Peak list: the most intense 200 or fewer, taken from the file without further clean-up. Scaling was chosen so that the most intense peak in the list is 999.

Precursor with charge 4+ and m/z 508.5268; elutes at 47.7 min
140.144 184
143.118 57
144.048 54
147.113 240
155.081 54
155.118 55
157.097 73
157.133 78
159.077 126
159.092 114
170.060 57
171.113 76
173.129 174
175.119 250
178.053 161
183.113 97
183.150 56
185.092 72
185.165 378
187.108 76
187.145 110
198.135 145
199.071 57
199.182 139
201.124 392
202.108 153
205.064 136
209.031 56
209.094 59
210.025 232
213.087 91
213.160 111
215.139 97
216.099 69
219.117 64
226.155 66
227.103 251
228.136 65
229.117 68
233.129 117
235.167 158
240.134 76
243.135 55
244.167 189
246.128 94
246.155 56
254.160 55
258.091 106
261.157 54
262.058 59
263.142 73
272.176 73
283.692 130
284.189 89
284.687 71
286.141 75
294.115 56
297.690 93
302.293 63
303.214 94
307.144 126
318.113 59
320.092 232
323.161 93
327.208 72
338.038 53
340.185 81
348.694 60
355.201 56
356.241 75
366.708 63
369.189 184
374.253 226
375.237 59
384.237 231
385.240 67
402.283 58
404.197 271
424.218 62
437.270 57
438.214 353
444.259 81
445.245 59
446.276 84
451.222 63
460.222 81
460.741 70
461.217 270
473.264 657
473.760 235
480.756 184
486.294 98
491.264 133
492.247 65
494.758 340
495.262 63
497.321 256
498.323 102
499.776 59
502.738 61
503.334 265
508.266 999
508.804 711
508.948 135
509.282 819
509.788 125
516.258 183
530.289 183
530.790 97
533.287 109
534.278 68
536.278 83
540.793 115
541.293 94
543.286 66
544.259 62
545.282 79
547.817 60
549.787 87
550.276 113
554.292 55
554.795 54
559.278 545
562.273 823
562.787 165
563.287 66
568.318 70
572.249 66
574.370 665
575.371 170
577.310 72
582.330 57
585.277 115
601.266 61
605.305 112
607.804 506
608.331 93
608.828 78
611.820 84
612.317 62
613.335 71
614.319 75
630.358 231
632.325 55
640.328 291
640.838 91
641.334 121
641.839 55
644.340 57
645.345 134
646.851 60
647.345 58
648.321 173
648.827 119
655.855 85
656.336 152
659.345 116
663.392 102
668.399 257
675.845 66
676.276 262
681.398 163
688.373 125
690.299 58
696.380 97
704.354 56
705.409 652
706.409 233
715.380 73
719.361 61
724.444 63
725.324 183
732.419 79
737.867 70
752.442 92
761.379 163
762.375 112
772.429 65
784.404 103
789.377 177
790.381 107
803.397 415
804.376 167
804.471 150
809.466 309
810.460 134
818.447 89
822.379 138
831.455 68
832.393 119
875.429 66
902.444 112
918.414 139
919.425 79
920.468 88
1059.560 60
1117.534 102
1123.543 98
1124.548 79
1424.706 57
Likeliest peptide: LNRLPSAGVGDM[Oxidation]VMATVRK
Confidence: 99%
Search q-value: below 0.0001 | From protein: 60S ribosomal protein L23 (Esi_0174_0048, D8LGN4) | Neutral mass: 2030.078 Da | Stretches of unproven order: L1-N2, V9-D11
Ion assignments: 147.113 y1 | 216.099 int(SAG) | 228.136 b2 | 297.690 b5^2 | 303.214 y2 | 320.092 int(GDM[Oxidation]) | 356.241 a3 | 384.237 b3 | 385.240 b3 M+1 | 402.283 y3 | 497.321 b4 | 498.323 b4 M+1 | 503.334 y4 | 540.793 b11^2 | 541.293 b11^2 M+1 | 574.370 y5 | 575.371 y5 M+1 | 605.305 b12-H2O^2 | 608.331 y12-CH4SO^2 | 608.828 y12-CH4SO^2 M+1 | 611.820 y11^2 | 612.317 y11^2 M+1 | 614.319 b12^2 | 640.328 y12^2 | 663.392 b6-H2O | 675.845 y13^2 | 681.398 b6 | 688.373 y6-NH3 | 705.409 y6 | 706.409 y6 M+1 | 719.361 y14^2 | 724.444 a7 | 752.442 b7 | 804.471 y7 | 809.466 b8 | 1059.560 y10-CH4SO

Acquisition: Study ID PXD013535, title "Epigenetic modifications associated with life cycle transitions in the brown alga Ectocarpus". This one is from Ectocarpus siliculosus. Experimental condition: strain: Ec32; material: histones from isolated nuclei; extract: acid-extracted histones, SDS-PAGE gel band, protease digest. Proteins were cut into peptides with trypsin. Tandem mass spectra were obtained on Q Exactive HF-X by means of HCD fragmentation.